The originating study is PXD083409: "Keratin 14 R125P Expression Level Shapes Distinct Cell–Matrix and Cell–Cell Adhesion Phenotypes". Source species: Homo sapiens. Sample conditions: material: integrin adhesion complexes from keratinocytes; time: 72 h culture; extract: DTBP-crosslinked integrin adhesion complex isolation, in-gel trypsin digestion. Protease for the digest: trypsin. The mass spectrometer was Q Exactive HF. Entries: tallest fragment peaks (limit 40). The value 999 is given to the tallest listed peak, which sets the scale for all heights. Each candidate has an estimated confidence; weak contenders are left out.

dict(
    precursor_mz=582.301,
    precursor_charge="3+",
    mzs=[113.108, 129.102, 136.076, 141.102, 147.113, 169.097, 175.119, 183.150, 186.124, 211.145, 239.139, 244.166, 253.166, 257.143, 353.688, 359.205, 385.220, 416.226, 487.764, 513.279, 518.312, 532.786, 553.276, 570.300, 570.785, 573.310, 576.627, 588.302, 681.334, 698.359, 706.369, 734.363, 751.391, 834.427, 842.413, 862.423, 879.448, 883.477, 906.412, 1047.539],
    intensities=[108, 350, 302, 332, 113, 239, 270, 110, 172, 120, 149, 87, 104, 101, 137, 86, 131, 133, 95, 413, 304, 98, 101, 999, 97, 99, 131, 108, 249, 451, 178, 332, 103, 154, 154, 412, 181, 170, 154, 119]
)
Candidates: {"IRDWYQK[Carbamidomethyl]QGPGPSR": 0.90}
Mods: carbamidomethylation on K7
Calculated monoisotopic mass: 1743.8805 Da
Explained intensity: 61%
Backbone bonds with an ion: 9 of 13
Protein: Keratin, type I cytoskeletal 19 (KRT19, P08727)
Residues: 112-125
Precursor neutral mass: 1743.881 Da
Stretches of unproven order: I1-D3, W4-Y5, P12-S13
Annotation:
y1 175.119
y3 359.205
y4 416.226
y5 513.279
y5 2+ 257.143
y6 570.300
y7 698.359
y8 883.477
b3 385.220
b5 734.363
b6 862.423
b7 1047.539
b8 2+ 588.302
y6-NH3 553.276
y7-NH3 681.334
b2-NH3 253.166
a5 706.369
a6 834.427
precursor-NH3 3+ 576.627
imm. Y 136.076